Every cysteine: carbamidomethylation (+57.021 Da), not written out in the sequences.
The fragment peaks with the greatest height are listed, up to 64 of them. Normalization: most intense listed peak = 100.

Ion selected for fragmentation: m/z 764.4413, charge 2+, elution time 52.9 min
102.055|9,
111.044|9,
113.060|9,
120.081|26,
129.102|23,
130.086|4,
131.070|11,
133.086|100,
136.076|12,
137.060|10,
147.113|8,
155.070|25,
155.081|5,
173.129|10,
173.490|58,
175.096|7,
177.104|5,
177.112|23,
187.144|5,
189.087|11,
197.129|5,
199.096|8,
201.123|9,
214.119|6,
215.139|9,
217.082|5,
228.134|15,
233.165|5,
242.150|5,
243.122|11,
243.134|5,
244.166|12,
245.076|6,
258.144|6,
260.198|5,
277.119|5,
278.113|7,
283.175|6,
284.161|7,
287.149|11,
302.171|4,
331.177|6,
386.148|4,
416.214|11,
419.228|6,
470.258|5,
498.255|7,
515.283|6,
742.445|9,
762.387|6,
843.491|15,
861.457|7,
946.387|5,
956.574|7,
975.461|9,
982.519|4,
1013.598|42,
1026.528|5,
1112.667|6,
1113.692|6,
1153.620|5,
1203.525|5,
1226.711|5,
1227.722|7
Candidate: STINVGLTSIANLPK
Certainty: 0.99
Mods: none | Elemental formula: C67H118N18O22 | Monoisotopic mass: 1526.8668 Da | Error: +0.8 ppm | Intensity explained: 27% | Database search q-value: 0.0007 | Protein: Acidic leucine-rich nuclear phosphoprotein 32 family member A (ANP32A, P39687) | Protein positions: 48-62 | Taxon: Homo sapiens | Observed mass: 1526.868 Da | Peptide ends: one end was not made by the enzyme | Stretches of unproven order: S1-T2, S9-L13
What each peak is: y1-H2O 129.10 | y1-NH3 130.09 | y1 147.11 | b2 189.09 | y2 244.17 | b3-H2O 284.16 | b3 302.17 | b4 416.21 | b5-NH3 498.26 | b5 515.28 | y7 742.45 | y8 843.49 | y9 956.57 | y10 1013.60 | y11 1112.67 | b12-H2O 1153.62 | y12 1226.71 | y12 iso1 1227.72

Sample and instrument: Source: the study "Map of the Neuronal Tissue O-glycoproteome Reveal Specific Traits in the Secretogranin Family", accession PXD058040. This one is from Homo sapiens. Sample details: strain: SH-SY5Y; material: conditioned culture medium (secretome); genotype: wild type; medium: serum-free RPMI. Proteins were subjected to digestion with trypsin. MS2 spectra: HCD, acquired on Orbitrap Fusion.